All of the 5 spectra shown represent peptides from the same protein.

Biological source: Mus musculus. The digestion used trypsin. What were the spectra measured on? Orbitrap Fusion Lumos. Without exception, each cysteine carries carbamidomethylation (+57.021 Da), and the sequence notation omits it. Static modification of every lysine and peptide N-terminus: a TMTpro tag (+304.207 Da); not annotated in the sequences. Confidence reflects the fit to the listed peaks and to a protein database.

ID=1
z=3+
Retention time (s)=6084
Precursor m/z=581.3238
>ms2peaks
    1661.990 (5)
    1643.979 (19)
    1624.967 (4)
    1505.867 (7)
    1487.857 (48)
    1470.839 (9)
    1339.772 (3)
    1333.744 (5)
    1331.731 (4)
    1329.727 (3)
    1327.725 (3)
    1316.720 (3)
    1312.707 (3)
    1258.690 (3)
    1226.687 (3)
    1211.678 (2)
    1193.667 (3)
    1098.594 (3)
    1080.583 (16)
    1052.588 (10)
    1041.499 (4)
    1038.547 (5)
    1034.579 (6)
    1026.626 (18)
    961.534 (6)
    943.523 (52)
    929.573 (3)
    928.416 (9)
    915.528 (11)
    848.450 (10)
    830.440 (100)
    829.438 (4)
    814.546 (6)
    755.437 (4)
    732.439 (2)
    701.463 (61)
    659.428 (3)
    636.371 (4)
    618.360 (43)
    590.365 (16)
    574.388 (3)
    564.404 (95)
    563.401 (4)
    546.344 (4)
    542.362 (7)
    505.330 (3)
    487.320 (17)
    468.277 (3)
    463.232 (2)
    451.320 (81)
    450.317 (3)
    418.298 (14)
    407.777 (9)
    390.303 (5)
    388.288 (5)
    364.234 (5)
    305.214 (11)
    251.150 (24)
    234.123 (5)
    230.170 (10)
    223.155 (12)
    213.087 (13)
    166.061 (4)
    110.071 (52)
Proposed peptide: IS[Phospho]MPDLHLK 99%
Peak identities: 451.320 y1 | 564.404 y2 | 701.463 y3 | 814.546 y4 | 407.777 y4 2+ | 929.573 y5 | 1026.626 y6 | 418.298 b1 | 928.416 b5 | 1041.499 b6 | 1226.687 y8-H3PO4 | 487.320 b2-H3PO4 | 618.360 b3-H3PO4 | 830.440 b5-H3PO4 | 943.523 b6-H3PO4 | 1080.583 b7-H3PO4 | 1193.667 b8-H3PO4 | 390.303 a1 | 213.087 int. PD | 223.155 int. LH-CO | 251.150 int. LH | 364.234 int. LHL | 463.232 int. PDLH | 110.071 imm. H | 305.214 tag ion

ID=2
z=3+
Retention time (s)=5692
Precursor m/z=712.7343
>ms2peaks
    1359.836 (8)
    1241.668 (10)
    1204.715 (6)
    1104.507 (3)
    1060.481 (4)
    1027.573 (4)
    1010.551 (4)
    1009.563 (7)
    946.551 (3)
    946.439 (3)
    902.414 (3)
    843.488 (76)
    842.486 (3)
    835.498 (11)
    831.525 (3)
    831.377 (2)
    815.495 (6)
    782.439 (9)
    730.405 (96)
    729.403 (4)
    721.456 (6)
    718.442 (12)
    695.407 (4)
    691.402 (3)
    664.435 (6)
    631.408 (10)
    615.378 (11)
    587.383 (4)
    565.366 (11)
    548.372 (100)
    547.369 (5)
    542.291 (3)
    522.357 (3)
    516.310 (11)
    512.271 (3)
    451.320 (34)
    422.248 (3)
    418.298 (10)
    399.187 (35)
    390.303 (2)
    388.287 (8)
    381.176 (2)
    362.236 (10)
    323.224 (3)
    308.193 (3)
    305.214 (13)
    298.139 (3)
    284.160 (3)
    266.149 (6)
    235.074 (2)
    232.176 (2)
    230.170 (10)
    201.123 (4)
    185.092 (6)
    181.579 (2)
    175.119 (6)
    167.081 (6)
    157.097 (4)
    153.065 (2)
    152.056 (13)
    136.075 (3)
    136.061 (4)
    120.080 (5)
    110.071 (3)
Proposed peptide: GPGVDLPSVDLSM[Oxidation]PK 99%
Peak identities: 451.320 y1 | 548.372 y2 | 695.407 y3 | 782.439 y4 | 1010.551 y6 | 362.236 b1 | 516.310 b3 | 615.378 b4 | 730.405 b5 | 843.488 b6 | 1027.573 b8 | 1241.668 b10 | 631.408 y3-CH4SO | 718.442 y4-CH4SO | 831.525 y5-CH4SO | 946.551 y6-CH4SO | 1009.563 b8-H2O | 587.383 a4 | 815.495 a6 | 691.402 precursor-CH4SO 3+ | 157.097 int. GV | 167.081 int. PS-H2O | 185.092 int. PS | 201.123 int. LS | 235.074 int. SM[Oxidation] | 266.149 int. PSV-H2O | 284.160 int. PSV | 399.187 int. PSVD | 512.271 int. PSVDL | 305.214 tag ion

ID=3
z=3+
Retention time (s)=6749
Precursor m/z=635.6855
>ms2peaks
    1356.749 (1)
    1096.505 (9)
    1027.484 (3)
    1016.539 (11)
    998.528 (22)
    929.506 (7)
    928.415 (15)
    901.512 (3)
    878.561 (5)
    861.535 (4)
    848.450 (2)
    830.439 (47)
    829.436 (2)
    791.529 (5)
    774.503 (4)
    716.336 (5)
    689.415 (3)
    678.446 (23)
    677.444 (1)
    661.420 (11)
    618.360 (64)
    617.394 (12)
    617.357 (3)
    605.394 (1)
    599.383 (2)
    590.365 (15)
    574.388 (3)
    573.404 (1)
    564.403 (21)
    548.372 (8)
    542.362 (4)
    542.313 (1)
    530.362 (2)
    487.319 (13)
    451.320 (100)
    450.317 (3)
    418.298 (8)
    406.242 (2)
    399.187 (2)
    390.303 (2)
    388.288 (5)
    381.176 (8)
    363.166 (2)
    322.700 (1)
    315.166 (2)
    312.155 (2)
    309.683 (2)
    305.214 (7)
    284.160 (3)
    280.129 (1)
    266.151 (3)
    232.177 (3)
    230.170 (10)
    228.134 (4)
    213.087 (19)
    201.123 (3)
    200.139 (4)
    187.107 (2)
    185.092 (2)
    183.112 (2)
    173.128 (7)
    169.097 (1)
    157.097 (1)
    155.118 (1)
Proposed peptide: IS[Phospho]MPDVSLNLK 99%
Peak identities: 451.320 y1 | 564.403 y2 | 678.446 y3 | 791.529 y4 | 878.561 y5 | 418.298 b1 | 716.336 b3 | 928.415 b5 | 1027.484 b6 | 661.420 y3-NH3 | 774.503 y4-NH3 | 861.535 y5-NH3 | 487.319 b2-H3PO4 | 618.360 b3-H3PO4 | 830.439 b5-H3PO4 | 929.506 b6-H3PO4 | 1016.539 b7-H3PO4 | 1096.505 b7-H2O | 1356.749 b10-H3PO4 | 390.303 a1 | 169.097 int. VS-H2O | 173.128 int. SL-CO | 183.112 int. SL-H2O | 185.092 int. PD-CO | 187.107 int. VS | 200.139 int. LN-CO | 201.123 int. SL | 213.087 int. PD | 228.134 int. LN | 312.155 int. PDV | 315.166 int. SLN | 399.187 int. PDVS | 305.214 tag ion

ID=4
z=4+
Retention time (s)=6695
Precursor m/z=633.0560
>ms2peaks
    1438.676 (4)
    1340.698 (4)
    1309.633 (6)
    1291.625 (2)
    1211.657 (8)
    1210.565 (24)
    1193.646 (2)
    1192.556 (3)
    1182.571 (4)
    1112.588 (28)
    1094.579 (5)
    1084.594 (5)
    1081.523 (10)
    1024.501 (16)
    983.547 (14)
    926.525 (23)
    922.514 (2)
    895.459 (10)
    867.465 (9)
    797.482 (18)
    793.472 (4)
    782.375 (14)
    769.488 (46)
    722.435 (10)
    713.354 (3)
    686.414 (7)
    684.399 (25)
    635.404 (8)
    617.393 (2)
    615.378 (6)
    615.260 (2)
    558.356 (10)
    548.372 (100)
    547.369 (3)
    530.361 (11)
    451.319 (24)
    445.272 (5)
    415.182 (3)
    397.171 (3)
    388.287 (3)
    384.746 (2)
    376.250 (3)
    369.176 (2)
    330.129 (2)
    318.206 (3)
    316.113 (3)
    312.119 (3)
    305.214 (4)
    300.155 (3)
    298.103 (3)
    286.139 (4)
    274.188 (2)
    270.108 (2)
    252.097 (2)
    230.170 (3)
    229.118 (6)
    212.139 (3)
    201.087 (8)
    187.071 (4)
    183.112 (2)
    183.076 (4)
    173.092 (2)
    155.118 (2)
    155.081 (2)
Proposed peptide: AS[Phospho]LGS[Phospho]LEGEVEAEASSPK 99%
Peak identities: 451.319 y1 | 548.372 y2 | 635.404 y3 | 318.206 y3 2+ | 722.435 y4 | 793.472 y5 | 922.514 y6 | 376.250 b1 | 713.354 b4 | 530.361 y2-H2O | 617.393 y3-H2O | 445.272 b2-H3PO4 | 558.356 b3-H3PO4 | 615.378 b4-H3PO4 | 782.375 b5-H3PO4 | 895.459 b6-H3PO4 | 1024.501 b7-H3PO4 | 1081.523 b8-H3PO4 | 1210.565 b9-H3PO4 | 1309.633 b10-H3PO4 | 1438.676 b11-H3PO4 | 173.092 int. EA-CO | 183.076 int. EA-H2O | 187.071 int. EG | 201.087 int. EA | 229.118 int. EV | 286.139 int. GEV | 298.103 int. EGE-H2O | 300.155 int. LEG | 312.119 int. EAE-H2O | 316.113 int. EGE | 330.129 int. EAE | 415.182 int. EGEV | 305.214 tag ion

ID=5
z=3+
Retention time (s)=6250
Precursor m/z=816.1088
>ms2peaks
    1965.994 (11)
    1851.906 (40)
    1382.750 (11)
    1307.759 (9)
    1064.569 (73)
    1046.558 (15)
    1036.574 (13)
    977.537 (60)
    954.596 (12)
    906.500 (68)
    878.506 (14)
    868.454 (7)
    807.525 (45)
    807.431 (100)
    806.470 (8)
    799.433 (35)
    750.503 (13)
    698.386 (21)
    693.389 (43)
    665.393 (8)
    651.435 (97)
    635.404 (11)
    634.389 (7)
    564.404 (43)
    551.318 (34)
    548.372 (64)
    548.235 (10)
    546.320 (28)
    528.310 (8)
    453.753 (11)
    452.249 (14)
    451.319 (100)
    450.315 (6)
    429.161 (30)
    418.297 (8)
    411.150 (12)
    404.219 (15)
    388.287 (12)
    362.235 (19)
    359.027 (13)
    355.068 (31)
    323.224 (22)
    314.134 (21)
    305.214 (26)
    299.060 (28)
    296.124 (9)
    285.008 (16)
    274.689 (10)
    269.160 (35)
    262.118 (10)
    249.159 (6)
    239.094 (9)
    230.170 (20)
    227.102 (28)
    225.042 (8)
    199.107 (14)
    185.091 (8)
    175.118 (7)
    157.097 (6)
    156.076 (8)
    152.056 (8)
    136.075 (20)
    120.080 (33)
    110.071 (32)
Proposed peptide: GPSFNVASPESDFGVSLK 99%
Peak identities: 451.319 y1 | 564.404 y2 | 651.435 y3 | 750.503 y4 | 807.525 y5 | 954.596 y6 | 1382.750 y10 | 362.235 b1 | 546.320 b3 | 693.389 b4 | 807.431 b5 | 906.500 b6 | 977.537 b7 | 1064.569 b8 | 868.454 y14-H2O 2+ | 528.310 b3-H2O | 1046.558 b8-H2O | 665.393 a4 | 878.506 a6 | 1036.574 a8 | 157.097 int. GV | 185.091 int. PS | 199.107 int. PE-CO | 227.102 int. PE | 262.118 int. FN | 296.124 int. SPE-H2O | 314.134 int. SPE | 429.161 int. PESD | 120.080 imm. F | 305.214 tag ion

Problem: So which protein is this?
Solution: AHNAK nucleoprotein (Ahnak, E9Q616).